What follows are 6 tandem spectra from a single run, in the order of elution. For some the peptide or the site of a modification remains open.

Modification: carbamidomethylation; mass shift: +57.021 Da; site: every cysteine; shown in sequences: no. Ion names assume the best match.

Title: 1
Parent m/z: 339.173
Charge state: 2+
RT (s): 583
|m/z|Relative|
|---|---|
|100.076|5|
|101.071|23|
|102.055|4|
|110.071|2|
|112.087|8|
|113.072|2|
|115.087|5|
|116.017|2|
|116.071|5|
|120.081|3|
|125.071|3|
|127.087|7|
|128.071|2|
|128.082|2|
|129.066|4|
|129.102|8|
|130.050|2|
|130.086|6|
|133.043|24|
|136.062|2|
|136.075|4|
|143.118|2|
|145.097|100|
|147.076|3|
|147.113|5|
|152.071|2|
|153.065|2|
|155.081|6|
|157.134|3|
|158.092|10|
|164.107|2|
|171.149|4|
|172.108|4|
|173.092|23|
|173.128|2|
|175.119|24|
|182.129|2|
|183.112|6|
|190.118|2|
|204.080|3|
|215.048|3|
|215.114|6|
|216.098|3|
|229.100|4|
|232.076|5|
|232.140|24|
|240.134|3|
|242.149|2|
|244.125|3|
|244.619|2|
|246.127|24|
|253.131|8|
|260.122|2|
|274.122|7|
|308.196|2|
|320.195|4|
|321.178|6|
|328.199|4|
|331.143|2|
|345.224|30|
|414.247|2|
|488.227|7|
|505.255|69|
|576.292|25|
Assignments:
175.119	y1
505.255	y5
253.131	y5(2+)
576.292	y6
173.092	b2
158.092	y1-17
488.227	y5-17
244.619	y5-17(2+)
155.081	b2-18
145.097	a2
101.071	AG-28 internal
129.066	AG internal
331.143	AAGM internal
112.087	immonium R-17
Possible peptides:
#1 TAAGMAR | 85%
Modified residues: none
Protein match: Creatine kinase U-type, mitochondrial (CKMT1A, P12532)
Observed mass: 676.331 Da
Order not shown by the fragments: A3-A6

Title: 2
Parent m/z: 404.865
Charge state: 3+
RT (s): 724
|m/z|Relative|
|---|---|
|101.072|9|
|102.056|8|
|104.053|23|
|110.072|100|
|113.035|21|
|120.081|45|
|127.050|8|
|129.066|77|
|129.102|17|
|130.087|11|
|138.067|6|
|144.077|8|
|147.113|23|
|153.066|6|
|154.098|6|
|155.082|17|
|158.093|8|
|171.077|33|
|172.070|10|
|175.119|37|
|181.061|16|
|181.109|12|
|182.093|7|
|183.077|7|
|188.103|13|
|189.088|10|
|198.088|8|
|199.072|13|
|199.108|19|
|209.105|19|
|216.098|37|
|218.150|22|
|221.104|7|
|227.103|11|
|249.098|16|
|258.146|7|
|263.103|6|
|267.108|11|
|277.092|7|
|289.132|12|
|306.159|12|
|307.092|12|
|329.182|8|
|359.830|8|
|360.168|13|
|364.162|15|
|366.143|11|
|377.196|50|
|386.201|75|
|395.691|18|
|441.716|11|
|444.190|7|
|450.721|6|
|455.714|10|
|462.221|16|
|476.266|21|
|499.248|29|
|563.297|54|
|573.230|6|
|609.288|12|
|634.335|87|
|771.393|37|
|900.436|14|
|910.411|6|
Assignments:
175.119	y1
306.159	y2
377.196	y3
476.266	y4
563.297	y5
634.335	y6
771.393	y7
386.201	y7(2+)
900.436	y8
450.721	y8(2+)
499.248	y9(2+)
216.098	b2
158.093	y1-17
289.132	y2-17
360.168	y3-17
441.716	y8-18(2+)
198.088	b2-18
199.072	b2-17
188.103	a2
181.109	HA-28 internal
199.108	PE-28 internal
209.105	HA internal
227.103	PE internal
249.098	EH-18 internal
258.146	ASV internal
267.108	EH internal
329.182	ASVA internal
364.162	PEH internal
102.056	immonium E
104.053	immonium M
110.072	immonium H
Possible peptides:
#1 TNPEHASVAMR | 99%
Modified residues: none
Protein match: RNA-binding protein 3 (RBM3, P98179)
Observed mass: 1211.573 Da
Order not shown by the fragments: T1-N2

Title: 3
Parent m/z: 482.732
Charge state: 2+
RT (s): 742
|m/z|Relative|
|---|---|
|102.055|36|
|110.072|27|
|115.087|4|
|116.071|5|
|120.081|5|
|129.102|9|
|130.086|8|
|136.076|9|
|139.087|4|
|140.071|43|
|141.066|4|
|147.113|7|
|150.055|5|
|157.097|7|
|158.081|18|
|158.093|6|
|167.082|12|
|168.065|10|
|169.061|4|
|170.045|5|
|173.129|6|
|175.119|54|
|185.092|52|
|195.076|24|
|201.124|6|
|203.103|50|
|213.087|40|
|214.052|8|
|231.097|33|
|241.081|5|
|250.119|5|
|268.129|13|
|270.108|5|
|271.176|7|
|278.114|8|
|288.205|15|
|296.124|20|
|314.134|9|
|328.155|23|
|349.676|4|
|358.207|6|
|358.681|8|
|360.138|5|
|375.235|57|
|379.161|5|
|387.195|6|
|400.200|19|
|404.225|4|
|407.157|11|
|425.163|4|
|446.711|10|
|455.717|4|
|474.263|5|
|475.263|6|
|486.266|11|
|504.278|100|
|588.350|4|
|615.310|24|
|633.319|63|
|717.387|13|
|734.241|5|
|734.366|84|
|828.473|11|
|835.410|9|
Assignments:
175.119	y1
288.205	y2
375.235	y3
504.278	y4
633.319	y5
734.366	y6
835.410	y7
231.097	b2
158.093	y1-17
271.176	y2-17
358.207	y3-17
486.266	y4-18
615.310	y5-18
358.681	y6-18(2+)
213.087	b2-18
314.134	b3-18
102.055	a1
203.103	a2
173.129	SL-28 internal
201.124	SL internal
360.138	TEE internal
Possible peptides:
#1 ETTEESLR | 99%
Modified residues: none
Protein match: Heterogeneous nuclear ribonucleoproteins A2/B1 (HNRNPA2B1, P22626)
Observed mass: 963.449 Da
Order not shown by the fragments: none

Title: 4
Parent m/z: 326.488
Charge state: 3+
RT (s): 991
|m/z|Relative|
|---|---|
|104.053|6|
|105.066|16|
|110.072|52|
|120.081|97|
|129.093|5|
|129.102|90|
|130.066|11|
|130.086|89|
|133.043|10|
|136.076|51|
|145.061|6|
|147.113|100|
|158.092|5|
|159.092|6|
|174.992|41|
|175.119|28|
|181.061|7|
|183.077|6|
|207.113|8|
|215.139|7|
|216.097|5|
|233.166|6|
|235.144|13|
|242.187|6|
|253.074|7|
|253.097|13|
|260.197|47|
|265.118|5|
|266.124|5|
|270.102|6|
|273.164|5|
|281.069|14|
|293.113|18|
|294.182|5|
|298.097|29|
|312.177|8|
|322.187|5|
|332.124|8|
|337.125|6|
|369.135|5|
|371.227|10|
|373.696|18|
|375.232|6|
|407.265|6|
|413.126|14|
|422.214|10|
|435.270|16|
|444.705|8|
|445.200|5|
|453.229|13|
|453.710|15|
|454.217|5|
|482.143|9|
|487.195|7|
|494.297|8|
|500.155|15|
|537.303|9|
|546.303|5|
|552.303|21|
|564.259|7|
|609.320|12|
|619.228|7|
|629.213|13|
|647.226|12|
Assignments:
147.113	y1
260.197	y2
407.265	y3
494.297	y4
609.320	y5
373.696	y6(2+)
453.710	y7(2+)
369.135	b3
129.102	y1-18
130.086	y1-17
242.187	y2-18
444.705	y7-18(2+)
445.200	y7-17(2+)
270.102	CH-28 internal
298.097	CH internal
413.126	CHD internal
487.195	HDSF internal
500.155	CHDS internal
110.072	immonium H
120.081	immonium F
133.043	immonium C(cam)
Possible peptides:
#1 ACHDSFLK | 99%
Modified residues: only the fixed ones
Protein match: Protein S100-A11 (S100A11, P31949)
Observed mass: 976.442 Da
Order not shown by the fragments: none

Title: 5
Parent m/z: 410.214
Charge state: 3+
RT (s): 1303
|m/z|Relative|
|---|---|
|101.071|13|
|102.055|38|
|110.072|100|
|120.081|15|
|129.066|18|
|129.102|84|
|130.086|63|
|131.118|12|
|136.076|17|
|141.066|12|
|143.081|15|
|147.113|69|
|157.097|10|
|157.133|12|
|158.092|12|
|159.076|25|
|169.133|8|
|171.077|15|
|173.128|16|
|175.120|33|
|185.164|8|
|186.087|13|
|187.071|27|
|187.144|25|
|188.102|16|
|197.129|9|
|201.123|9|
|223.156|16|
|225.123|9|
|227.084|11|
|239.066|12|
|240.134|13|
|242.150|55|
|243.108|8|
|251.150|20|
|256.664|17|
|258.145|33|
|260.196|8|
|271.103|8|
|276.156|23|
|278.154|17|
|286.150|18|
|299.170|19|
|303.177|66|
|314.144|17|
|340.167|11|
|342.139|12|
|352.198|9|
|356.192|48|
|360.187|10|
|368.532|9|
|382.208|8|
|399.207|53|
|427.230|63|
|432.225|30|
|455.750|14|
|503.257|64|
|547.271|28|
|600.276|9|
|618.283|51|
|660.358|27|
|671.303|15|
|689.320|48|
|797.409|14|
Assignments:
175.120	y1
303.177	y2
503.257	y4
618.283	y5
689.320	y6
242.150	b2
356.192	b3
427.230	b4
797.409	b8
158.092	y1-17
286.150	y2-17
600.276	y5-18
671.303	y6-18
225.123	b2-17
299.170	NAI internal
314.144	QNA internal
101.071	immonium Q
102.055	immonium E
Possible peptides:
#1 LQNAIADAEQR | 99%
Modified residues: none
Protein match: Keratin, type II cytoskeletal 5 (KRT5, P13647)
Observed mass: 1227.620 Da
Order not shown by the fragments: L1-Q2

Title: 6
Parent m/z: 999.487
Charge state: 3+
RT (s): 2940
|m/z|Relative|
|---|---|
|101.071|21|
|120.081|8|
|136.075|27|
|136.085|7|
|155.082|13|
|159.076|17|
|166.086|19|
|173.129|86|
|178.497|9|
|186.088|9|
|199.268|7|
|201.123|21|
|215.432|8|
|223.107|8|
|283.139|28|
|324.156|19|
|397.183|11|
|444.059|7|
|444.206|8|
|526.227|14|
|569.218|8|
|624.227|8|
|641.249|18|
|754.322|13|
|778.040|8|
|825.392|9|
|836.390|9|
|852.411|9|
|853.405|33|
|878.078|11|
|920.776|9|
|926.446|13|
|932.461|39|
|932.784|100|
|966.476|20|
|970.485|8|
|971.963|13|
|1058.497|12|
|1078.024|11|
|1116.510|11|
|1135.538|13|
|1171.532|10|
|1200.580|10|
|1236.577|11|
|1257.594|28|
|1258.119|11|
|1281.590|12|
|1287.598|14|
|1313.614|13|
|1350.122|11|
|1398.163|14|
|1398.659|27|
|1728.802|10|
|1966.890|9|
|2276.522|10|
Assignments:
166.086	y1
223.107	y2
324.156	y3
1281.590	y11
836.390	y14(2+)
1728.802	y15
971.963	y17(2+)
1257.594	y22(2+)
1350.122	y24(2+)
1398.659	y25(2+)
201.123	b2
173.129	a2
283.139	PGQ internal
101.071	immonium Q
120.081	immonium F
136.075	immonium Y
Possible peptides:
#1 SLPGQN[Deamidated]EDLVLTGYQVDKNKDDELTGF | 60%
#2 SLPGQNEDLVLTGYQVDKNKDDELTGF as its M+1 isotope | 5%
Either deamidation, or the instrument picked a heavier isotope.
Observed mass: 2995.439 Da

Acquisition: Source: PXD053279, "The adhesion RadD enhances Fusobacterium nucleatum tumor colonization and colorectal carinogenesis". Biological source: Homo sapiens. Surface biotinylated F. nucleatum membrane proteins were bound to streptavidin agarose and incubated with HCT116 membrane proteins. Eluates were reduced, alkylated and trypsin digested, then analysed on a Q Exactive HF. Digest: trypsin. Instrument: Q Exactive HF, HCD.